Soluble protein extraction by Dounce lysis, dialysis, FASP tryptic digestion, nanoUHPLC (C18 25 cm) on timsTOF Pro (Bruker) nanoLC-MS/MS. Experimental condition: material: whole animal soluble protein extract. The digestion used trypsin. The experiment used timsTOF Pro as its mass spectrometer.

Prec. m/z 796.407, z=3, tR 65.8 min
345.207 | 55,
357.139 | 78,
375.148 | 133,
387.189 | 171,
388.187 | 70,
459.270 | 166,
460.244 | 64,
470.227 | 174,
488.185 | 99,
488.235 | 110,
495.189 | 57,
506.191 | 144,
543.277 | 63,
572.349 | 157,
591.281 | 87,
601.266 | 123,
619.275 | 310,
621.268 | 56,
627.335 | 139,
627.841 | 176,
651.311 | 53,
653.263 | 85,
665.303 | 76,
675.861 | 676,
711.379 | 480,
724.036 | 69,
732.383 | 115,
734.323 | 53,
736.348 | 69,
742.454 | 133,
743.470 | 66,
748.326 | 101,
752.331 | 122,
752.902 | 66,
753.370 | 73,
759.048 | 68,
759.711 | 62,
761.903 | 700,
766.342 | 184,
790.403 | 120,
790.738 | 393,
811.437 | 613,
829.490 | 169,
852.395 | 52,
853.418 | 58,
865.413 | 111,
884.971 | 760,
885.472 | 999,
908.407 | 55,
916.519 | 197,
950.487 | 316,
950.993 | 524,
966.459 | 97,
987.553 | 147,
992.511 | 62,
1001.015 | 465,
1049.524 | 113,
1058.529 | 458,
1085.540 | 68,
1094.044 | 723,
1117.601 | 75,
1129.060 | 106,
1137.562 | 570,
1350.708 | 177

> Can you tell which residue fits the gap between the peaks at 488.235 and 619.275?
The residue mass of methionine (M) is 131.040, which matches the gap of 131.040.

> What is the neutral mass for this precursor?
2386.199 Da, i.e. (m/z − 1.00728) × 3.

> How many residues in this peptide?
The peptide has 23 residues.

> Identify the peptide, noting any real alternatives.
ISADTMFVTAPHEASSGIIAVNR
Estimated probability: 99%
Other candidates: none

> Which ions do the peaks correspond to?
375.148  internal SADT
387.189  b4
459.270  y4
470.227  b5-H2O
488.235  b5
495.189  internal DTMF
572.349  y5
591.281  a6
601.266  b6-H2O
619.275  b6
627.335  y12^2
627.841  y12^2 isotope
675.861  y13^2
711.379  y14^2
736.348  b14^2
742.454  y7
748.326  b7-H2O
752.902  y15-H2O^2
761.903  y15^2
766.342  b7
790.403  precursor-H2O^3
790.738  precursor-NH3^3
811.437  y16^2
829.490  y8
865.413  b8
884.971  y17^2
885.472  y17^2 isotope
916.519  y9
950.487  y18^2
950.993  y18^2 isotope
966.459  b9
987.553  y10
992.511  y19-NH3^2
1001.015  y19^2
1049.524  y20-H2O^2
1058.529  y20^2
1085.540  y21-NH3^2
1094.044  y21^2
1129.060  y22-NH3^2
1137.562  y22^2
1350.708  y13

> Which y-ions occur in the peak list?
y4, y5, y7, y8, y9, y10, y12, y13, y14, y15, y16, y17, y18, y19, y20, y21 and y22.

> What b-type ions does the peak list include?
b4, b5, b6, b7, b8, b9 and b14.